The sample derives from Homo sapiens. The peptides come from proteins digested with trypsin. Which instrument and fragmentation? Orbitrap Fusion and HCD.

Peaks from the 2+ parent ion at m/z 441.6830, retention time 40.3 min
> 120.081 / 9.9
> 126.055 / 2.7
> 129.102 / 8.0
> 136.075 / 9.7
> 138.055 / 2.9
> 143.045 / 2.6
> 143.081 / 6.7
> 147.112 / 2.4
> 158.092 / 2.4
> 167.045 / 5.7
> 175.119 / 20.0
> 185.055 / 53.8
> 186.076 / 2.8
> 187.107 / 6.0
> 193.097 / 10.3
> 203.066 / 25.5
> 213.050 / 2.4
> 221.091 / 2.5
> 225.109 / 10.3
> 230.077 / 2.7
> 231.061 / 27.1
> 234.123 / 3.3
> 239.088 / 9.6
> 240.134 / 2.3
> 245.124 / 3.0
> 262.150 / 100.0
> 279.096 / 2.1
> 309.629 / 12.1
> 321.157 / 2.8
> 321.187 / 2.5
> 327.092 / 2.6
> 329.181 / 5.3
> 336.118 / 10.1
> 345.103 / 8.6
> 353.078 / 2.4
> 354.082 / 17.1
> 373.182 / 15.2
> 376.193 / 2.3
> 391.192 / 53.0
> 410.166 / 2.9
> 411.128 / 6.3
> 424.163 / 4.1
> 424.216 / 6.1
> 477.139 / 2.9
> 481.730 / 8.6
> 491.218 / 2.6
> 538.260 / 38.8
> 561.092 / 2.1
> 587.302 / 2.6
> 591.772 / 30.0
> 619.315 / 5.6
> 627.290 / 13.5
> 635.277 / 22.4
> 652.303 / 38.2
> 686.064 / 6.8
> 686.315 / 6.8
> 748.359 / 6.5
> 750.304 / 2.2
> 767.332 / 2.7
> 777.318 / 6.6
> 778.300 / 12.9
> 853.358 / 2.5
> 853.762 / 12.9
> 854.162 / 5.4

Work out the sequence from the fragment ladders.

Taking the precursor at m/z 441.6830 with its charge of 2+, we get a neutral mass of 881.351 Da.

y-ion ladder, read starting at the C-terminus, from H2O plus a proton (19.018):
y1 175.119: +156.101 = R
y2 262.150: +87.031 = S
y3 391.192: +129.042 = E
y4 538.260: +147.068 = F
y5 652.303: +114.043 = N
y6 767.332: +115.029 = D
Between the last y ion and the whole peptide (MH+): 115.03 = D

Start at 1.007 (a proton) and follow the b series from the N-terminus:
b2 231.061: +230.054 = tentatively D + D
b3 345.103: +114.042 = N

Peptide: DDNFESR | calculated mass: 881.352 Da.

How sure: 0.99
Interpreted peaks: 175.119 [y1], 262.150 [y2], 391.192 [y3], 538.260 [y4], 652.303 [y5], 767.332 [y6], 231.061 [b2], 345.103 [b3], 158.092 [y1-NH3], 245.124 [y2-NH3], 373.182 [y3-H2O], 635.277 [y5-NH3], 750.304 [y6-NH3], 213.050 [b2-H2O], 327.092 [b3-H2O], 203.066 [a2], 230.077 [int DN], 120.081 [Imm-F]